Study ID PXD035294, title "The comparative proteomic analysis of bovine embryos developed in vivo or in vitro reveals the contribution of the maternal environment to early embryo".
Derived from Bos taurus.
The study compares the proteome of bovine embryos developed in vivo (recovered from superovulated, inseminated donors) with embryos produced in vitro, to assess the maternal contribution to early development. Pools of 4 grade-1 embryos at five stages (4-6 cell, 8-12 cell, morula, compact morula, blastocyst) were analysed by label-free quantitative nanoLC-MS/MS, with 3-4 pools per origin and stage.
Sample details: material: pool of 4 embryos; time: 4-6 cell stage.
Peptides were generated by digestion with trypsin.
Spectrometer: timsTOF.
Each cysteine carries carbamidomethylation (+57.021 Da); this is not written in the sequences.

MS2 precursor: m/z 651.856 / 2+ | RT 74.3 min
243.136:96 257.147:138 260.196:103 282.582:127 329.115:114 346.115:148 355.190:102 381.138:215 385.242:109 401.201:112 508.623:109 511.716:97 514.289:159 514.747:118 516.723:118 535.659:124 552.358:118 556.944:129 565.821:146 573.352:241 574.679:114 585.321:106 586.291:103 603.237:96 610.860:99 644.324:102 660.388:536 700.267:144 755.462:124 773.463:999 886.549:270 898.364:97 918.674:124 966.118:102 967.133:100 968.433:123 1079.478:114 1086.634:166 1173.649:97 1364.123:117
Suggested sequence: ESEALLSALELK
Conf.: very strong, 99%
Calculated monoisotopic mass: 1301.7078 Da
Share of listed intensity explained: 46%
Backbone bonds with an ion: 8 of 11
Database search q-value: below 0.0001
Source protein: Centromere protein F (CENPF, A0AAA9SYD6)
Observed mass: 1301.697 Da
Order not fixed by the main ion series: A8-E10, L11-K12
Marked peaks: 260.20 is y2, 346.12 is b3, 385.24 is ALLS internal, 401.20 is SEAL internal, 573.35 is y5, 660.39 is y6, 755.46 is y7-H2O, 773.46 is y7, 886.55 is y8, 1086.63 is y10, 1173.65 is y11